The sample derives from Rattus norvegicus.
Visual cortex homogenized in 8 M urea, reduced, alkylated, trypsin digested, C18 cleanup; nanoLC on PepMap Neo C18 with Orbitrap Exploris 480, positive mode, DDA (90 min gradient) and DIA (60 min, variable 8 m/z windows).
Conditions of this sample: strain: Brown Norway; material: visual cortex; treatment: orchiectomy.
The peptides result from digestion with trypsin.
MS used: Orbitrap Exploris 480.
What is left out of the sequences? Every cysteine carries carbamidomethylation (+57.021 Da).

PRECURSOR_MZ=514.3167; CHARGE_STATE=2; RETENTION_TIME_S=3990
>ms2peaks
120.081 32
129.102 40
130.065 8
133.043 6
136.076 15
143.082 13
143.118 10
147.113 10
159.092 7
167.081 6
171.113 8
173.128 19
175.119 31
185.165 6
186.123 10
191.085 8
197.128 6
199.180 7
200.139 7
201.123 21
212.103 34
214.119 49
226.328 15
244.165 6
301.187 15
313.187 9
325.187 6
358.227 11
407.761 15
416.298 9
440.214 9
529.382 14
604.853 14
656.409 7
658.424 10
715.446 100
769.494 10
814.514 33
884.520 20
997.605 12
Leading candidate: KGPSTKKPGK, probability 0.90
Modified residues: none
Monoisotopic mass: 1026.6186 Da
Error: +0.3 ppm
Source protein: Tyrosine-protein kinase BAZ1B (Baz1b, A6J0E2)
Protein positions: 385-394
Protein's organism: Rattus norvegicus
Fragment assignments: 129.102 y(1)-H2O, 147.113 y(1), 186.123 b(2), 301.187 y(3), 658.424 y(6)
Probable co-eluting peptide: ISMPNIDLNLKGPK (3+, m/z 513.96): 201.123 b(2), 244.165 y(2), 656.409 y(6), 769.494 y(7), 884.520 y(8), 997.605 y(9)